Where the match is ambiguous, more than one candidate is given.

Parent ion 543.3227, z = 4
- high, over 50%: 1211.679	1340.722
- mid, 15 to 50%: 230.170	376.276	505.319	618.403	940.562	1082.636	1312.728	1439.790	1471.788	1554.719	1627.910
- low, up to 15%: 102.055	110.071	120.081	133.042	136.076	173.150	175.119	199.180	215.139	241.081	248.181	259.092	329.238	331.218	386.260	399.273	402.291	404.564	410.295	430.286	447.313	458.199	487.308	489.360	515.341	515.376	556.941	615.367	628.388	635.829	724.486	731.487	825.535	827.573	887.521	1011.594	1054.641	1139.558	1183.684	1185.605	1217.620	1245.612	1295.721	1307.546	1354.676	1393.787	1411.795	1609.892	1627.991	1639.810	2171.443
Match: [TMT6plex]-K[TMT6plex]HTDAAEEVLLEK[TMT6plex]
P(correct): 99%
Other possibilities: none
Calculated monoisotopic mass: 2169.2614 Da
Matched intensity: 68%
Source protein: 3-hydroxyisobutyryl-CoA hydrolase, mitochondrial (HIBCH, Q6NVY1)
Protein positions: 30-42
Organism: Homo sapiens
Neutral mass: 2169.262 Da
Cleavage: one end was not made by the enzyme
Fragment annotation: 1340.722 (b8); 1211.679 (b7); 376.276 (y1); 505.319 (y2); 940.562 (b4); 1082.636 (b6); 618.403 (y3); 230.170 (intact tag); 1439.790 (b9); 1312.728 (a8); 1011.594 (b5); 110.071 (imm. H); 1183.684 (a7); 731.487 (y4); 102.055 (imm. E); 1054.641 (a6); 1411.795 (a9); 487.308 (y2-H2O); 724.486 (b2); 825.535 (b3); 404.564 (b7^3+); 259.092 (internal EE); 241.081 (internal EE-H2O)

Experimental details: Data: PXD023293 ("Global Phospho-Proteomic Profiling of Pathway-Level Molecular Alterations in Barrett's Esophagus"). Material from Homo sapiens was analysed. Sample details: material: esophageal biopsy; multiplexed: Barrett's esophagus, paired adjacent normal and non-Barrett's control biopsies. Proteins were subjected to digestion with trypsin. Recorded on Q Exactive HF-X. Where isotope peaks gave a fragment's charge, it was converted to its singly charged m/z.